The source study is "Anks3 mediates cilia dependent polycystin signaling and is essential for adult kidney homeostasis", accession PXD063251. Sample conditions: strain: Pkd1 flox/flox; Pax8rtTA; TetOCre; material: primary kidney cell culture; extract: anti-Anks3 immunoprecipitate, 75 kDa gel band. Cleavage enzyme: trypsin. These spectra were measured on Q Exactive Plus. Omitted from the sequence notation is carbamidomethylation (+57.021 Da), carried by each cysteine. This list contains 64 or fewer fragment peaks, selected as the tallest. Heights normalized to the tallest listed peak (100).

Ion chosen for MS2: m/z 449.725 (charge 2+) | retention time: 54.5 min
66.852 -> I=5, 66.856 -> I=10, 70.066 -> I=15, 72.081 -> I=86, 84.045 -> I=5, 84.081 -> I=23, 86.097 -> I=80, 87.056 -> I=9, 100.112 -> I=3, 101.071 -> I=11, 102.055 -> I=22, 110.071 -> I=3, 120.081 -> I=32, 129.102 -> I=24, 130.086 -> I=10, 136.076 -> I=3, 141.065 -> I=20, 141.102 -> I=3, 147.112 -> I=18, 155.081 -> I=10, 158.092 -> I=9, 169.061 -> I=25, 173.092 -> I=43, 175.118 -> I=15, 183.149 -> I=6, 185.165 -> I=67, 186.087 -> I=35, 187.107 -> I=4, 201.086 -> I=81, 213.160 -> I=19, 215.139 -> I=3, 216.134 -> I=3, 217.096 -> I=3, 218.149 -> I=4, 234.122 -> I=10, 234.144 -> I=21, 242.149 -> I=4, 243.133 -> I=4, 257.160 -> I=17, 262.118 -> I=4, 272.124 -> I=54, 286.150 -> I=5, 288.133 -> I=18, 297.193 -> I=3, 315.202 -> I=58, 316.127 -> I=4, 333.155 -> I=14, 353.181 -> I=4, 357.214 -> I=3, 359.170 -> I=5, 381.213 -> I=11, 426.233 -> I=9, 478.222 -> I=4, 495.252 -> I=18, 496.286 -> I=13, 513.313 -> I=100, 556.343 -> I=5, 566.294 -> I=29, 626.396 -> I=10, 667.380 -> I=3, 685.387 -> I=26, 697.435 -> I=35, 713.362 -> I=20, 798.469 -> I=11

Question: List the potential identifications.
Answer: ANFANFSK
Certainty: almost certain

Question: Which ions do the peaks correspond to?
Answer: 84.081 = imm(K-NH3), 87.056 = imm(N), 120.081 = imm(F), 129.102 = y1-H2O, 130.086 = y1-NH3, 147.112 = y1, 158.092 = a2, 169.061 = b2-NH3, 186.087 = b2, 216.134 = y2-H2O, 234.144 = y2, 316.127 = b3-NH3, 333.155 = b3, 381.213 = y3, 478.222 = y4-NH3, 495.252 = y4, 566.294 = y5, 713.362 = y6